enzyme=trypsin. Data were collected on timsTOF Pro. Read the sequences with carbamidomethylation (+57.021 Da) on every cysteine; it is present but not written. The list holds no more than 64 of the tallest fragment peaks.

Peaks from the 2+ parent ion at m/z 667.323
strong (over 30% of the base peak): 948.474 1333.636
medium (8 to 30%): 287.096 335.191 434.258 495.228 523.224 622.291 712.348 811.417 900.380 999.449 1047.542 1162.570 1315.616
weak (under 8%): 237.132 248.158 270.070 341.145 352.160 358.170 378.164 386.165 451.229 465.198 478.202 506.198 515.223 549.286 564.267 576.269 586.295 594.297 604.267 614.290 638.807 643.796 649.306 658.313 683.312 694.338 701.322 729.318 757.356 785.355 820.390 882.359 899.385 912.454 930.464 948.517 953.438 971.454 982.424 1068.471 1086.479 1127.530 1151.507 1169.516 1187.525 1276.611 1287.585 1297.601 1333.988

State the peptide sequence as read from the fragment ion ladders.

The precursor m/z of 667.323 at charge 2+ translates to a neutral mass of 1332.631 Da.

y ions read from the C-terminal end; the starting point is water plus a proton (19.018):
y2 248.158: +229.140 = a gap that fits K + T (order open)
y3 335.191: +87.033 = S
y4 434.258: +99.067 = V
y5 549.286: +115.028 = D
y6 712.348: +163.062 = Y
y7 811.417: +99.069 = V
y8 948.474: +137.057 = H
y9 1047.542: +99.068 = V
y10 1162.570: +115.028 = D
y11 1276.611: +114.041 = N
Going from the last y ion to the whole peptide (MH+): 57.03 = G

b series, N-terminal residue first, counted from a proton (1.007):
b 287.096: +286.089 = a gap (residues unknown)
b 386.165: +99.069 = V
b 523.224: +137.059 = H
b 622.291: +99.067 = V
b 785.355: +163.064 = Y
b 900.380: +115.025 = D
b 999.449: +99.069 = V
b 1086.479: +87.030 = S
b 1187.525: +101.046 = T
The whole peptide (MH+ - H2O) lies 128.10 above the last b ion, matching K

The peptide matched here is GNDVHVYDVSTK; its mass is calculated as 1332.631 Da.

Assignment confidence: secure
Peak labels: 248.158 is y2 | 335.191 is y3 | 434.258 is y4 | 549.286 is y5 | 712.348 is y6 | 811.417 is y7 | 948.474 is y8 | 1047.542 is y9 | 1162.570 is y10 | 1276.611 is y11 | 638.807 is y11++ | 287.096 is b3 | 386.165 is b4 | 523.224 is b5 | 622.291 is b6 | 785.355 is b7 | 900.380 is b8 | 999.449 is b9 | 1086.479 is b10 | 1187.525 is b11 | 694.338 is y6-H2O | 930.464 is y8-H2O | 270.070 is b3-NH3 | 506.198 is b5-NH3 | 982.424 is b9-NH3 | 1068.471 is b10-H2O | 1169.516 is b11-H2O | 358.170 is a4 | 495.228 is a5 | 594.297 is a6 | 757.356 is a7 | 971.454 is a9 | 658.313 is prec-H2O++ | 1333.636 is prec | 237.132 is internal VH | 352.160 is internal DVH | 378.164 is internal VYD | 451.229 is internal DVHV | 465.198 is internal YDVS | 515.223 is internal HVYD